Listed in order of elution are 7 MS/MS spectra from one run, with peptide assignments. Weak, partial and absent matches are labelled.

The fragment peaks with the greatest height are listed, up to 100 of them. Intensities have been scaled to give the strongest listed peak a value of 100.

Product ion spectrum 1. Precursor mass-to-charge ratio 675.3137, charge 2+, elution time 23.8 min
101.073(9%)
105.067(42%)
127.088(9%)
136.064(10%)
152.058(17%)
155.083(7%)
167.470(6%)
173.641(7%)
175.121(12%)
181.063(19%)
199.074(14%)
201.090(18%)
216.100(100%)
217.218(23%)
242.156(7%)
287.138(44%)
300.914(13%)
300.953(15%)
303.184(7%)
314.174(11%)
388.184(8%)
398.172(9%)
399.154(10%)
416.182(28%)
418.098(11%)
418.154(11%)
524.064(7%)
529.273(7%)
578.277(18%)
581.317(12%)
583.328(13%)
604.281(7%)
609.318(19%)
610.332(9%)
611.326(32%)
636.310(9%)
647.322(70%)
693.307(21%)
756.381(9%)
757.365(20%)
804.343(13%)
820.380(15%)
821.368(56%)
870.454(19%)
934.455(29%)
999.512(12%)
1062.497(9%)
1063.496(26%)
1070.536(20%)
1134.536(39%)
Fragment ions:
175.121,y1 +R
303.184,y2 +Q
578.277,y4 +M(ox)Q
693.307,y5 +N(deam)
821.368,y6 +Q
934.455,y7 +I
1063.496,y8 +E
1134.536,y9 +A
216.100,b2 +SQ
287.138,b3 +A
416.182,b4 +E
529.273,b5 +I
757.365,y6-CH4SO
804.343,y6-NH3
870.454,y7-CH4SO
1070.536,y9-CH4SO
199.074,b2-NH3
398.172,b4-H2O
399.154,b4-NH3
201.090,internal AE
314.174,internal AEI
101.073,imm(Q)
Assignment: SQAEIQN(deam)M(ox)QQR
Posterior probability: 0.98
Formula: C52H88N18O22S
Backbone bonds with an ion: 8 of 10
Observed mass: 1348.613 Da

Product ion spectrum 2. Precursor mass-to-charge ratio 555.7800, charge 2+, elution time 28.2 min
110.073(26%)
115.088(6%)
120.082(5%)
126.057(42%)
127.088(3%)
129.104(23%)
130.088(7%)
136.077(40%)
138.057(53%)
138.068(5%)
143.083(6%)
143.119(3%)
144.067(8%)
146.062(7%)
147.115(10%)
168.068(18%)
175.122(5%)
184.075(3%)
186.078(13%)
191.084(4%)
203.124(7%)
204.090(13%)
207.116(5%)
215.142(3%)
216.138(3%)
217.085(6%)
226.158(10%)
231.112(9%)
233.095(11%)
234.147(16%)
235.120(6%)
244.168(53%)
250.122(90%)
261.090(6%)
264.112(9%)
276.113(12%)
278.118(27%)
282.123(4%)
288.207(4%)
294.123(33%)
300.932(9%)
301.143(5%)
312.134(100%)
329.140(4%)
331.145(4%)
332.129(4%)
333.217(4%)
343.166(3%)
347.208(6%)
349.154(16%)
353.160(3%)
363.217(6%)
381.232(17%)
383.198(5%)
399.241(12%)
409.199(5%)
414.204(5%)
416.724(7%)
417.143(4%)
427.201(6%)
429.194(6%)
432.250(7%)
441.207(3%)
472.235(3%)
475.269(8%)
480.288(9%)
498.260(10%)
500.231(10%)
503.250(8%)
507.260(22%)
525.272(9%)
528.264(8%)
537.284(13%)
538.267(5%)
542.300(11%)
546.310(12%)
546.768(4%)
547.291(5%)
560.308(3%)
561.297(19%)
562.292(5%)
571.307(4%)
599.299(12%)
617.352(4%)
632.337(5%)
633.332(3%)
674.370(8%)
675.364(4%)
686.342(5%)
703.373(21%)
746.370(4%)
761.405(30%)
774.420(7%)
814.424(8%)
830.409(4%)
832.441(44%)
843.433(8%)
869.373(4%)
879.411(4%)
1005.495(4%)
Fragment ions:
147.115,y1 +K
234.147,y2 +S
333.217,y3 +V
480.288,y4 +F
617.352,y5 +H
674.370,y6 +G
761.405,y7 +S
832.441,y8 +A
416.724,y8²⁺
498.260,y9²⁺ +Y
278.118,b2 +NY
349.154,b3 +A
129.104,y1-H2O
130.088,y1-NH3
216.138,y2-H2O
814.424,y8-H2O
261.090,b2-NH3
331.145,b3-H2O
332.129,b3-NH3
250.122,a2
546.768,precursor-NH3²⁺
264.112,internal SGH-H2O
282.123,internal SGH
353.160,internal ASGH
429.194,internal SGHF
110.073,imm(H)
120.082,imm(F)
136.077,imm(Y)
Assignment: NYASGHFVSK at M+1
Posterior probability: 0.99
Formula: C50H72N14O15
Backbone bonds with an ion: 9 of 9
Observed mass: 1109.545 Da (M+1 peak)

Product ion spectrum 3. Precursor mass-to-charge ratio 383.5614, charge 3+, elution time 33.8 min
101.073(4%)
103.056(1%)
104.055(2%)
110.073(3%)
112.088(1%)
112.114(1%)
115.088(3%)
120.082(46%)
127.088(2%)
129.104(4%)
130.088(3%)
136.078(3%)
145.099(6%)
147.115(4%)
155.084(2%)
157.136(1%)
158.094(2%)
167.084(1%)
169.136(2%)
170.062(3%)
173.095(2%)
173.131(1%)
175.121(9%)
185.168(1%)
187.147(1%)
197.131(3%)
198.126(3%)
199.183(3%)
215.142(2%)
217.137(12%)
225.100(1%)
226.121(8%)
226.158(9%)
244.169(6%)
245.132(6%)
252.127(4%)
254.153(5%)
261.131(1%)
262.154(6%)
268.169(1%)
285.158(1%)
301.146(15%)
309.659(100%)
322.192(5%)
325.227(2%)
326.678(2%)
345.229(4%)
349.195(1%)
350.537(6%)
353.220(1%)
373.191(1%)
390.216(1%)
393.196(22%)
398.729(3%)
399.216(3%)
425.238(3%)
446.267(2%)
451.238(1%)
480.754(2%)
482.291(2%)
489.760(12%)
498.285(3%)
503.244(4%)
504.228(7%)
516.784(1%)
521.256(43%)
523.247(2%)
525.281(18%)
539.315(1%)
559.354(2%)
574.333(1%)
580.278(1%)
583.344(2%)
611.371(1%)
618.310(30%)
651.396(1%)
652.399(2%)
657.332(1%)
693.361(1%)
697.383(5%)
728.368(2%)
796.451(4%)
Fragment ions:
175.121,y1 +R
345.229,y3 +GI
482.291,y4 +H
583.344,y5 +T
697.383,y6 +N
349.195,y6²⁺
796.451,y7 +V
398.729,y7²⁺
350.537,y10³⁺ +GT(-h2o)I
353.220,b4
158.094,y1-NH3
390.216,y7-NH3²⁺
446.267,y8-H2O²⁺
129.104,a2
325.227,a4
110.073,imm(H)
112.088,imm(R-NH3)
Assignment: VGT(-h2o)IVNTHGIR
Posterior probability: 0.30
Observed mass: 1147.662 Da

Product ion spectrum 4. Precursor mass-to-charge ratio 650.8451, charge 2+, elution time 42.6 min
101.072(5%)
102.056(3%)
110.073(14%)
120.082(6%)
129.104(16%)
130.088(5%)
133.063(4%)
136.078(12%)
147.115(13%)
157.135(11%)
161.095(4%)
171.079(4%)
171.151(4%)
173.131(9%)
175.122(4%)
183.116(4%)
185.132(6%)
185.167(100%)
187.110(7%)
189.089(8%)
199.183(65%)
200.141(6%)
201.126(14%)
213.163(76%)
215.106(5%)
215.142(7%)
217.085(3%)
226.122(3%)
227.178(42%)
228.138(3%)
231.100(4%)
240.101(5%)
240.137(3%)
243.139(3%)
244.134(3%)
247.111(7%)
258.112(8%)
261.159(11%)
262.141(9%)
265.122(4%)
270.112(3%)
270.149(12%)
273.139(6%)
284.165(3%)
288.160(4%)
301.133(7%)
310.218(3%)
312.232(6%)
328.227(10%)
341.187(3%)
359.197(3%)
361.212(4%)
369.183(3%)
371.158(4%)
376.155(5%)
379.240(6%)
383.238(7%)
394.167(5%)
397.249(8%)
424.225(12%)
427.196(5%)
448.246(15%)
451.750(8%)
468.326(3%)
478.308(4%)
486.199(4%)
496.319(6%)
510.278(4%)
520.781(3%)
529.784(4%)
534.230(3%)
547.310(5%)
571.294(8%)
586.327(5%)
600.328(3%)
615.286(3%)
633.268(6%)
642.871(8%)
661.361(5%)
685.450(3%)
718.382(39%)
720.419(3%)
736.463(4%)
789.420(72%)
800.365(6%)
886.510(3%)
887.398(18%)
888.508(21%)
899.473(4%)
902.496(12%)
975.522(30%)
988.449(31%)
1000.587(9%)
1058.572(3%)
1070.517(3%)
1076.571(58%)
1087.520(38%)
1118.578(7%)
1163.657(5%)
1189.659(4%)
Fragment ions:
147.115,y1 +K
261.159,y2 +N
424.225,y3 +Y
571.294,y4 +F
800.365,y6 +ND
887.398,y7 +S
988.449,y8 +T
1087.520,y9 +V
213.163,b2 +LV
312.232,b3 +V
129.104,y1-H2O
130.088,y1-NH3
244.134,y2-NH3
185.167,a2
270.149,internal VTS-H2O
288.160,internal VTS
120.082,imm(F)
136.078,imm(Y)
Assignment: LVVTSNDFYNK at M+1
Posterior probability: 0.99
Formula: C59H90N14O19
Backbone bonds with an ion: 8 of 10
Observed mass: 1299.676 Da (M+1 peak)

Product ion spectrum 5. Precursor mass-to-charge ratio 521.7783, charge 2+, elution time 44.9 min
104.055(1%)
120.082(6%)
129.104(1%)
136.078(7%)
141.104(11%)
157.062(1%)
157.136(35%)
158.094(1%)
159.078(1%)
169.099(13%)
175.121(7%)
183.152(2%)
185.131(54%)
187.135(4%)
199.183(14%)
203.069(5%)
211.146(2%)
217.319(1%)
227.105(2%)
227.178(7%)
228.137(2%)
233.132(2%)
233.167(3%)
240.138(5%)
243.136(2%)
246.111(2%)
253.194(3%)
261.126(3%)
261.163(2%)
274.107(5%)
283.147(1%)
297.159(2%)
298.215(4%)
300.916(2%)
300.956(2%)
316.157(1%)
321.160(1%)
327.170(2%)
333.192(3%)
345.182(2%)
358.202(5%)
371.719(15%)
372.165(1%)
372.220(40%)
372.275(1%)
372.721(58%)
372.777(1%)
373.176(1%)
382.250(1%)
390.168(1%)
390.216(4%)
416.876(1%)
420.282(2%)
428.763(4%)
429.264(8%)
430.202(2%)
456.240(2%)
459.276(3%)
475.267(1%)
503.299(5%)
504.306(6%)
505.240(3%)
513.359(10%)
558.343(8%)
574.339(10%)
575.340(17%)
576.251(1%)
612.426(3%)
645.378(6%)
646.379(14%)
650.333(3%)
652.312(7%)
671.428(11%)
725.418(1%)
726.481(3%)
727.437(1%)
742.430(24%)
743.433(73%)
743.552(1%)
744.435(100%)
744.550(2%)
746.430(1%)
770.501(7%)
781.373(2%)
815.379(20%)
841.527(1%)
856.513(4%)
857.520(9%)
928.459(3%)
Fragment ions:
175.121,y1 +R
390.216,y3 +QS
505.240,y4 +D
652.312,y5 +F
815.379,y6 +Y
928.459,y7 +L
227.178,b2 +IL
158.094,y1-NH3
199.183,a2
120.082,imm(F)
136.078,imm(Y)
Assignment: ILYFDQSR at M+1
Posterior probability: 0.85
Formula: C48H72N12O14
Backbone bonds with an ion: 6 of 7
Observed mass: 1041.542 Da (M+1 peak)

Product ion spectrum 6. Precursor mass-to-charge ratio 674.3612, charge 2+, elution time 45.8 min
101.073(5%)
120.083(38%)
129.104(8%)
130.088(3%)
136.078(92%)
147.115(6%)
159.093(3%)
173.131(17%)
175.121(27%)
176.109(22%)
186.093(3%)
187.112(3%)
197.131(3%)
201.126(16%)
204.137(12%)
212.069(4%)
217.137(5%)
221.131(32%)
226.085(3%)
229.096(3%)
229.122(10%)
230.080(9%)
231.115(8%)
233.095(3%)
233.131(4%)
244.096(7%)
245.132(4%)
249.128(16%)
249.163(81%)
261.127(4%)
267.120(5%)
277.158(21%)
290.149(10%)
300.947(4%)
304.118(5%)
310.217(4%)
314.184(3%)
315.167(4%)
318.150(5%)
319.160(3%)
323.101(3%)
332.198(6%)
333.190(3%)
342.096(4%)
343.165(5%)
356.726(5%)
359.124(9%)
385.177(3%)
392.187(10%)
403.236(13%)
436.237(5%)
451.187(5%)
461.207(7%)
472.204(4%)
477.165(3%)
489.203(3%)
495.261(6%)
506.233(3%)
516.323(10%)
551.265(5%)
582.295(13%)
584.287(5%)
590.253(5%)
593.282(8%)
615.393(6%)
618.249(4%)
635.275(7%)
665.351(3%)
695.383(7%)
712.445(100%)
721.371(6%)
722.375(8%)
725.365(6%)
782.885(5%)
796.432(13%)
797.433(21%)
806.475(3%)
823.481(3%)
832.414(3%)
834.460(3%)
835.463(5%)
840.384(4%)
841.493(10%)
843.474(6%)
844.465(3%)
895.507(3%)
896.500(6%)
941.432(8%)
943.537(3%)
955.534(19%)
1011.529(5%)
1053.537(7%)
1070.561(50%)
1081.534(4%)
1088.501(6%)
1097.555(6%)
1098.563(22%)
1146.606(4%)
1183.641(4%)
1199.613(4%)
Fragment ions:
175.121,y1 +R
290.149,y2 +D
403.236,y3 +I
516.323,y4 +I
615.393,y5 +V
712.445,y6 +P
356.726,y6²⁺
841.493,y7 +E
955.534,y8 +N
1070.561,y9 +D
1183.641,y10 +L
277.158,b2 +YL
392.187,b3 +D
506.233,b4 +N
635.275,b5 +E
823.481,y7-H2O
1053.537,y9-NH3
489.203,b4-NH3
618.249,b5-NH3
249.163,a2
665.351,precursor-NH3²⁺
197.131,internal PV
201.126,internal LD-CO
226.085,internal NE-H2O
229.122,internal LD
230.080,internal DN
244.096,internal NE
310.217,internal PVI
343.165,internal LDN
359.124,internal DNE
136.078,imm(Y)
Assignment: YLDNEPVIIDR at M+1
Posterior probability: 0.99
Formula: C60H95N15O20
Backbone bonds with an ion: 10 of 10
Observed mass: 1346.708 Da (M+1 peak)

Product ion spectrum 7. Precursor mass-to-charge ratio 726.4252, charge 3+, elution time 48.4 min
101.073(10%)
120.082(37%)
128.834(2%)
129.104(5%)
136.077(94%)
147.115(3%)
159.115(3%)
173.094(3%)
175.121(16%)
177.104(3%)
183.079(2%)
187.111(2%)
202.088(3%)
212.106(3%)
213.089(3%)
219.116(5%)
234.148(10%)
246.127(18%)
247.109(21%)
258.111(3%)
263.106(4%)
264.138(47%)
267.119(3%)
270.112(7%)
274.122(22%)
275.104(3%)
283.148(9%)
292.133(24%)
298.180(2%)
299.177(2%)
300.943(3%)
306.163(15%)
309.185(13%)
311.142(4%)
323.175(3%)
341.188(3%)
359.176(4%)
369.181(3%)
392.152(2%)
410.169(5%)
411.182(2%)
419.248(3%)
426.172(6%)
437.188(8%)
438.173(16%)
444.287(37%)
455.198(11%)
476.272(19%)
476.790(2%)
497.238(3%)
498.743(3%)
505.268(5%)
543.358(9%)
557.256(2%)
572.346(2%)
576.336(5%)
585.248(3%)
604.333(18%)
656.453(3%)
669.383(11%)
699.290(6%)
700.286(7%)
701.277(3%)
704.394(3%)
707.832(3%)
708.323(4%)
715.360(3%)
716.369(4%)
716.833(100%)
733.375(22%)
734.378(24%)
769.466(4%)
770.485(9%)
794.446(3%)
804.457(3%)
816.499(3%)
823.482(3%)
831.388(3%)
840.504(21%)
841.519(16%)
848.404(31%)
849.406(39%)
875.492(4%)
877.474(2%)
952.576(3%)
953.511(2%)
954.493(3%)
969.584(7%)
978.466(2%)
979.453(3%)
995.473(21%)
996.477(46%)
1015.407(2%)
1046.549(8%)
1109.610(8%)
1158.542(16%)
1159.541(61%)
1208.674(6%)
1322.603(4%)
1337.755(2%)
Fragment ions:
147.115,y1 +K
234.148,y2 +S
444.287,y4 +PI
543.358,y5 +V
770.485,y7 +NI
841.519,y8 +A
969.584,y9 +Q
1337.755,y13
669.383,y13²⁺
804.457,y16²⁺ +QAA
769.466,b7
840.504,b8 +A
1109.610,b11 +PN(deam)G
1208.674,b12 +V
704.394,b14²⁺ +QA
129.104,y1-H2O
823.482,b8-NH3
101.073,imm(Q)
Assignment: KSLIQQAAPN(deam)GVQANIVPISK
Posterior probability: 0.85
Formula: C96H165N27O30
Backbone bonds with an ion: 11 of 20
Observed mass: 2176.254 Da

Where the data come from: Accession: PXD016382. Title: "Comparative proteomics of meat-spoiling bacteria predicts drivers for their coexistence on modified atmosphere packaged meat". The sample: material: bacterial cells; medium: meat simulation medium; time: exponential growth phase. Proteins were digested with trypsin. Instrument: Q Exactive HF-X; fragmentation: HCD.